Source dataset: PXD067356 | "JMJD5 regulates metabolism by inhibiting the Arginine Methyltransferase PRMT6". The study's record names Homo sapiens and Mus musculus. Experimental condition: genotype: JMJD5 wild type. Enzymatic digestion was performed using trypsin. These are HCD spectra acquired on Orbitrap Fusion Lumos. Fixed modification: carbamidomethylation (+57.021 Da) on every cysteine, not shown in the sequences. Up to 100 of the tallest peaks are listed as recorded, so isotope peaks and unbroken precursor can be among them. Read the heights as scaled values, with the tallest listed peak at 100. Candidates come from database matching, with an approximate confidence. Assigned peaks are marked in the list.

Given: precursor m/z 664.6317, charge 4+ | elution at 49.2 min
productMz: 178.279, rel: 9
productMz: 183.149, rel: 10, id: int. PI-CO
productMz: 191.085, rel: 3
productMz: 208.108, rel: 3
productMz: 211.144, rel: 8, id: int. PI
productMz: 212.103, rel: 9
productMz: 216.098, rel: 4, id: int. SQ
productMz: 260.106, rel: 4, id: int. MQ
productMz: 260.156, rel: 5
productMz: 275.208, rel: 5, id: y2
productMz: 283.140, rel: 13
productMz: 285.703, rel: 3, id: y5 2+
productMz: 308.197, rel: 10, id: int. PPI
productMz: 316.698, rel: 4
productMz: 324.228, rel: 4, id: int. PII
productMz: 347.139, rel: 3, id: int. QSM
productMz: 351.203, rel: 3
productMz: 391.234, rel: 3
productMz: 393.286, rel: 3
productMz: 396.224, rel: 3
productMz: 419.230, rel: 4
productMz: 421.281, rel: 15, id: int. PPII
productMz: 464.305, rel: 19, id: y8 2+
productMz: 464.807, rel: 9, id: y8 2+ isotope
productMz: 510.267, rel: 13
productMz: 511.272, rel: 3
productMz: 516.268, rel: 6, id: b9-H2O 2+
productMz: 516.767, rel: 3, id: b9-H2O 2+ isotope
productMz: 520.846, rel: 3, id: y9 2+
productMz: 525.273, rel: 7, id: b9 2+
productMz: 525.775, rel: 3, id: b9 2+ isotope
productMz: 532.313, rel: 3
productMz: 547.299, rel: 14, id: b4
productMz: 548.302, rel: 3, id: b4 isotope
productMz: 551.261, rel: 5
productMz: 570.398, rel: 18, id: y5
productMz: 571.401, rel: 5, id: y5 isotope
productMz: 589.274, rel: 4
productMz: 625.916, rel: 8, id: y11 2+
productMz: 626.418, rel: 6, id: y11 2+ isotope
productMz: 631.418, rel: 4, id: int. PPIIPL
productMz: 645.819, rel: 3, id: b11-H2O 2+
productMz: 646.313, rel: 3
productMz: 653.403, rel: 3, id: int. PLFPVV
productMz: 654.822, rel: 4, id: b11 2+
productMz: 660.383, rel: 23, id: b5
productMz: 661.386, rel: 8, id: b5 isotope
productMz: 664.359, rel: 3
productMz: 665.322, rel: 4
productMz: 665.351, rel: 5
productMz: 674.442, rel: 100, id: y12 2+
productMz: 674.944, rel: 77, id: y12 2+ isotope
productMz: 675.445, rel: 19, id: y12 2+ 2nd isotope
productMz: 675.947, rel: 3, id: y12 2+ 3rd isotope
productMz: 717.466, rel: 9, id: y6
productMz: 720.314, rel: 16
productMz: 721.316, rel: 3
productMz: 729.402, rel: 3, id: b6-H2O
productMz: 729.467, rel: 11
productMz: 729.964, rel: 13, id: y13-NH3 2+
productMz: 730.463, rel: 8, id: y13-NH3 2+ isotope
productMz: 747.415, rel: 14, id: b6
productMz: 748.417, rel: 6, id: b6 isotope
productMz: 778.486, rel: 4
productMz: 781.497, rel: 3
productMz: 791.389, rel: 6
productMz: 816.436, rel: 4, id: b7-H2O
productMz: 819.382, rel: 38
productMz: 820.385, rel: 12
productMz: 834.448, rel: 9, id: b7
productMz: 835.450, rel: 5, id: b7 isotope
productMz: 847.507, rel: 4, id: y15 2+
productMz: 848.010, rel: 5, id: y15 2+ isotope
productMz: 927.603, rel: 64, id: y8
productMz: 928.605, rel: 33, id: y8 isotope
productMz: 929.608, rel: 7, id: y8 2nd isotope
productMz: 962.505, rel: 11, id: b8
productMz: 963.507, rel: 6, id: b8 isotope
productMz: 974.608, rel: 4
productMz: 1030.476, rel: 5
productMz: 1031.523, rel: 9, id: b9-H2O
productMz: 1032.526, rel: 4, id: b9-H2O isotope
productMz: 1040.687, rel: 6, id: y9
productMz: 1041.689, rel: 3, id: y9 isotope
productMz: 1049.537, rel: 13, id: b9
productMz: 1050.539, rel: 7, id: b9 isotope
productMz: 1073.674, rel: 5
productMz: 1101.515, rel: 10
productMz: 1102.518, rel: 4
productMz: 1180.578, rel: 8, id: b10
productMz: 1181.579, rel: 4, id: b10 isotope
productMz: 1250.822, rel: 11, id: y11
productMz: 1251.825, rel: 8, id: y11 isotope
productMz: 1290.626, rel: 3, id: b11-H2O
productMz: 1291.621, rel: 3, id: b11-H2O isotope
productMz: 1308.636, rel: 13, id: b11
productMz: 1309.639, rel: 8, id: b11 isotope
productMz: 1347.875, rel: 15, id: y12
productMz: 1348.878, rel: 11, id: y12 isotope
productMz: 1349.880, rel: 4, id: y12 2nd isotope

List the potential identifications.
YRNILSSQSMQPPIIPLFPVVKK (prob. 99%)

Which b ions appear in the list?
b4, b5, b6, b7, b8, b9, b10 and b11.

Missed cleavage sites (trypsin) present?
2, C-terminal to R2 and K22.

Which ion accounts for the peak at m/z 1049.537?
The identity of the m/z 1049.537 peak is b9: the first 9 residues (YRNILSSQS), charge 1+.

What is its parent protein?
Rap guanine nucleotide exchange factor 6 (RAPGEF6, Q8TEU7, Homo sapiens), residues 996 to 1018 (other genes whose proteins hold it: 1).